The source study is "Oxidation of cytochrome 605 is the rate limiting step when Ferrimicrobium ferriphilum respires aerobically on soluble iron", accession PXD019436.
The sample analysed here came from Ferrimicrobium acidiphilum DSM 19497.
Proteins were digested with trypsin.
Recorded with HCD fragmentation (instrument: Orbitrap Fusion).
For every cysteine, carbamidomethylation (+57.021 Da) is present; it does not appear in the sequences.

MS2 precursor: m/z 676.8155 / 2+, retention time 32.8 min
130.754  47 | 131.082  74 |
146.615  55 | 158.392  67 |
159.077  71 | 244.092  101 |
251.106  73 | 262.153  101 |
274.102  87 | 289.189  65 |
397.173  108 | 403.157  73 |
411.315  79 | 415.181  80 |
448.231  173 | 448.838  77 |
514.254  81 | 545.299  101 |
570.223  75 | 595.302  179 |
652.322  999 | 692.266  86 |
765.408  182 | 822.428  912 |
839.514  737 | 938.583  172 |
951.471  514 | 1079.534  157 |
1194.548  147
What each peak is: [(262.153, "y2"), (448.231, "y3"), (595.302, "y4"), (652.322, "y5"), (765.408, "y6"), (822.428, "y7"), (951.471, "y8"), (1079.534, "y9"), (1194.548, "y10"), (159.077, "b2"), (274.102, "b3"), (570.223, "b6-H2O"), (131.082, "a2"), (244.092, "int DQ")]
Candidates, best first:
#1 SADQEGIGFWSR: almost certain
Calculated mass: 1351.6157 Da
Explained intensity: 66%
Bond coverage: 9 of 11
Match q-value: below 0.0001
Precursor neutral mass: 1351.616 Da
Specificity: one end was not made by the enzyme
Residues whose order the peaks leave open: S1-A2, S11-R12